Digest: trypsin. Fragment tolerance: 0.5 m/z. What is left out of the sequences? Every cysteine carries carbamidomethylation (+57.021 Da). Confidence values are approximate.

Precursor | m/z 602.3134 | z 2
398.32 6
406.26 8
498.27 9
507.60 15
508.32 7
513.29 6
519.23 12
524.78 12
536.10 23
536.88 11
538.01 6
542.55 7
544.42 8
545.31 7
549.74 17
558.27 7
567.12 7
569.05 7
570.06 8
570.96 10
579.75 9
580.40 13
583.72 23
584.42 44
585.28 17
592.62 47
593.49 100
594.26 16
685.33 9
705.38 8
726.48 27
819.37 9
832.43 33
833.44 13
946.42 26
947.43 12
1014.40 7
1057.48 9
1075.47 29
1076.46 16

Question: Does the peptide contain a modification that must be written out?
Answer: No, nothing to report.

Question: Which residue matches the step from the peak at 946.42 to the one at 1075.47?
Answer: The spacing comes out at 129.05. That corresponds to glutamate (E), residue mass 129.04.

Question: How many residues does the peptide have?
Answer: 11 residues long.

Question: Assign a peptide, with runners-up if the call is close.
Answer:
- KENPSEITTGK 99%

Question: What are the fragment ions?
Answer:
593.49 parent-18^2
832.43 y8
1075.47 y10
946.42 y9
1076.46 y10+i
833.44 y8+i
947.43 y9+i
519.23 y5
685.33 b6
1057.48 b10
406.26 y4

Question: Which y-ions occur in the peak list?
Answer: y4, y5, y8, y9 and y10.